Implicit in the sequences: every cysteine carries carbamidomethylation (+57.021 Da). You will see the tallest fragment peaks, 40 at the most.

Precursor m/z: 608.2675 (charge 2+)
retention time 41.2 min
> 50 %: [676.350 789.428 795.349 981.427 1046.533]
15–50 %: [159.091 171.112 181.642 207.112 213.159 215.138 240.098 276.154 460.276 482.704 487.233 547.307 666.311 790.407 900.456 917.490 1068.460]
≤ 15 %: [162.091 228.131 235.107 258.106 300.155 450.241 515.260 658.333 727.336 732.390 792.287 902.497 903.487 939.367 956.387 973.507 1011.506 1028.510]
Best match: FSWEENFEK [0.99]
Elemental formula: C57H74N12O18
Calculated monoisotopic mass: 1214.5244 Da
Share of listed intensity explained: 31%
Source protein: ATP-dependent bile acid permease (YBT1, P32386)
Residues: 573-581
Protein's organism: Saccharomyces cerevisiae
Cleavage: one end was not made by the enzyme
Order not fixed by the main ion series: E5-F7, E8-K9
Annotation: 276.154 y2 +EK, 666.311 y5 +ENF, 795.349 y6 +E, 981.427 y7 +W, 1068.460 y8 +S, 235.107 b2 +FS, 482.704 y7-NH3(2+), 207.112 a2, 159.091 immonium W

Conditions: The origin of the sample is Saccharomyces cerevisiae. Sample details: strain: BY4741; material: isolated vacuoles; genotype: wild type; time: stationary phase. Protease used: trypsin. Instrument and fragmentation method: Orbitrap Eclipse, HCD.